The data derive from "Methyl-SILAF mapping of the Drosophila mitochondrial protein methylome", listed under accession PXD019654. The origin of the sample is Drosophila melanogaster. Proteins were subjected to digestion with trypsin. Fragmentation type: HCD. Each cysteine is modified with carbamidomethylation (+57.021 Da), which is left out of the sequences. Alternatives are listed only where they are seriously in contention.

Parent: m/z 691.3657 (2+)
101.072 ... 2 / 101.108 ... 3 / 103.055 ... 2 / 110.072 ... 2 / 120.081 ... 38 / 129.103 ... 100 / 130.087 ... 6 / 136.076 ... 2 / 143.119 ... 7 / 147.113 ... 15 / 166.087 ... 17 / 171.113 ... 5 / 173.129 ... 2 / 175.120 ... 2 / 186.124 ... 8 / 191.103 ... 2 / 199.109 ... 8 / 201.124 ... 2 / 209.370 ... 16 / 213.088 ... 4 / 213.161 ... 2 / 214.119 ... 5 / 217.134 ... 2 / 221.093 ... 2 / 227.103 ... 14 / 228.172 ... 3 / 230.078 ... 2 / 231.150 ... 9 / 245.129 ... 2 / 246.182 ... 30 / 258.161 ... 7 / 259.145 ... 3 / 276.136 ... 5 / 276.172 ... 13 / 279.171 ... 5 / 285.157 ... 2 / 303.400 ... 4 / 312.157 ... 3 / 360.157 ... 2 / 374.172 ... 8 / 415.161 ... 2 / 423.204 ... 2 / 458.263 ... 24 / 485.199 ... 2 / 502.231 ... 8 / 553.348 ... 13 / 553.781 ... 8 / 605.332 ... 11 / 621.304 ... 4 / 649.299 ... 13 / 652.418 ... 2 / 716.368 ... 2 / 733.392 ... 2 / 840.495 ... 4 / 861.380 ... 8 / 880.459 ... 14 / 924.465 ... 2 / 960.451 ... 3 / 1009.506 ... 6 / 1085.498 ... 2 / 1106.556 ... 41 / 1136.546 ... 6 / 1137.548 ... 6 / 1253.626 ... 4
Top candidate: KFPEFQFPDVK (near certain, 99%)
Monoisotopic mass: 1380.7078 Da; Precursor mass error: +6.6 ppm; Explained intensity: 75%; Species: Drosophila melanogaster; Specificity: one end was not made by the enzyme
Peaks accounted for: 101.072 [imm(Q)] | 101.108 [a1] | 120.081 [imm(F)] | 129.103 [y1-H2O] | 130.087 [y1-NH3] | 147.113 [y1] | 199.109 [int(PE-CO)] | 213.088 [int(PD)] | 217.134 [int(FP-CO)] | 227.103 [int(PE)] | 228.172 [y2-H2O] | 245.129 [int(FP)] | 246.182 [y2] | 258.161 [b2-H2O] | 259.145 [b2-NH3] | 276.136 [int(FQ)] | 276.172 [b2] | 312.157 [int(PDV)] | 360.157 [int(FPD)] | 374.172 [int(FPE)] | 423.204 [int(FQF)] | 458.263 [y4] | 502.231 [int(PEFQ)] | 553.781 [y9 2+] | 605.332 [y5] | 649.299 [int(PEFQF)] | 716.368 [y6-NH3] | 733.392 [y6] | 880.459 [y7] | 924.465 [b7] | 1009.506 [y8] | 1106.556 [y9] | 1136.546 [b9] | 1137.548 [b9 isotope] | 1253.626 [y10]